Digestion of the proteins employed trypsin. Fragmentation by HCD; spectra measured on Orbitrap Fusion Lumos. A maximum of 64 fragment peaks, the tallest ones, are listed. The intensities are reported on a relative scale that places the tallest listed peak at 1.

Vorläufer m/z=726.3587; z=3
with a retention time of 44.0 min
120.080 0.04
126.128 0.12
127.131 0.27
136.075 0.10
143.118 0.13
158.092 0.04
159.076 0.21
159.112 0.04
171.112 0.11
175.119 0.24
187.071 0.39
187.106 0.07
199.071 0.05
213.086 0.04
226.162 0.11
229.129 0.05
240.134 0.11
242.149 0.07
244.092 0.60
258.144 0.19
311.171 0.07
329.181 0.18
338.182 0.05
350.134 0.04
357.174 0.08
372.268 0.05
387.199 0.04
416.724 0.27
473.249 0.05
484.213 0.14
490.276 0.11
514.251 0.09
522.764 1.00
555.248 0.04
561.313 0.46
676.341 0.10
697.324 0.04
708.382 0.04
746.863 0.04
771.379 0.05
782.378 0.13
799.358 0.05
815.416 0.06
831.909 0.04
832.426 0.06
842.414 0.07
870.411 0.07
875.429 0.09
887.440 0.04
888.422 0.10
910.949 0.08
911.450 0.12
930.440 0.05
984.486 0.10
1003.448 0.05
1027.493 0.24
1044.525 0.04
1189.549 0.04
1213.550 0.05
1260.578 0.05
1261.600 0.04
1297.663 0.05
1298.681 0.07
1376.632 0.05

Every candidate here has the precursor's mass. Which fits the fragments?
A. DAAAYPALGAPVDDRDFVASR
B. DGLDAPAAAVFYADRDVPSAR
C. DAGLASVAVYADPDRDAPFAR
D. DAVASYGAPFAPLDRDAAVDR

C

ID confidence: 99%
Fragment assignments: 175.119 [y1] | 490.276 [y4] | 561.313 [y5] | 676.341 [y6] | 416.724 [y7++] | 1044.525 [y9] | 522.764 [y9++] | 697.324 [y12++] | 746.863 [y13++] | 782.378 [y14++] | 831.909 [y15++] | 875.429 [y16++] | 910.949 [y17++] | 187.071 [b2] | 244.092 [b3] | 357.174 [b4] | 158.092 [y1-NH3] | 229.129 [y2-NH3] | 473.249 [y4-NH3] | 815.416 [y7-NH3] | 930.440 [y8-NH3] | 1027.493 [y9-NH3] | 514.251 [y9-NH3++] | 1213.550 [y11-NH3] | 1376.632 [y12-NH3] | 159.076 [a2] | 329.181 [a4] | 143.118 [internal GL-CO] | 159.112 [internal SV-CO] | 171.112 [internal GL] | 187.106 [internal SV] | 213.086 [internal DP] | 240.134 [internal ASV-H2O] | 242.149 [internal AGL] | 258.144 [internal ASV] | 350.134 [internal YAD] | 387.199 [internal APFA] | 484.213 [internal DPDR] | 555.248 [internal PDRDA] | 120.080 [immonium F] | 136.075 [immonium Y] | 911.450 [y17++ iso1]